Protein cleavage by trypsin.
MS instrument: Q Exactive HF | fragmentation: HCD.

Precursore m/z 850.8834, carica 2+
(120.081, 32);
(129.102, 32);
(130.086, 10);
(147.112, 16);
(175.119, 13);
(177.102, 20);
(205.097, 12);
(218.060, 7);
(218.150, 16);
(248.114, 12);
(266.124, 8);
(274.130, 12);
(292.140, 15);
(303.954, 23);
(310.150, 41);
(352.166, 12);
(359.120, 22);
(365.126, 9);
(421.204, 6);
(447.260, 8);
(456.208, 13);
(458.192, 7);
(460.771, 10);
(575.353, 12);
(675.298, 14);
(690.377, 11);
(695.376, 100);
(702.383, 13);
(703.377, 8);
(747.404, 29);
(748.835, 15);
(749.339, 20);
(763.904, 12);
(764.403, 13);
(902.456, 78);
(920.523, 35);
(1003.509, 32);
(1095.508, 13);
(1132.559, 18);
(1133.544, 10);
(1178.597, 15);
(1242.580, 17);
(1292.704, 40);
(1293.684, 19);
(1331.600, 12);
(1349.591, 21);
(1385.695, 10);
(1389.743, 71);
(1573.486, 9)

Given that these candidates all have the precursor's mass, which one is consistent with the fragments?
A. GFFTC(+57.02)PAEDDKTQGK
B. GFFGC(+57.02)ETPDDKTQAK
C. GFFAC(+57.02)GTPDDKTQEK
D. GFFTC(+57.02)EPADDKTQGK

B = GFFGC(+57.02)ETPDDKTQAK.

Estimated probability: 0.99
Fragment annotation:
F immonium	120.081
y1-H2O	129.102
y1-NH3	130.086
y1	147.112
a2	177.102
b2	205.097
y2	218.150
b3	352.166
internal FGC(+57.02)	365.126
y4	447.260
internal PDDK	456.208
y5	575.353
y12++	675.298
y6	690.377
y13++	748.835
y13++ iso1	749.339
y8	902.456
y9	1003.509
y10	1132.559
y12-H2O	1331.600
y12	1349.591
Probable co-eluting peptide: DDQVFSM(+15.99)NPPKYDK (2+, m/z 850.39): b3 359.120, y6 747.404, y9 1095.508, y10 1242.580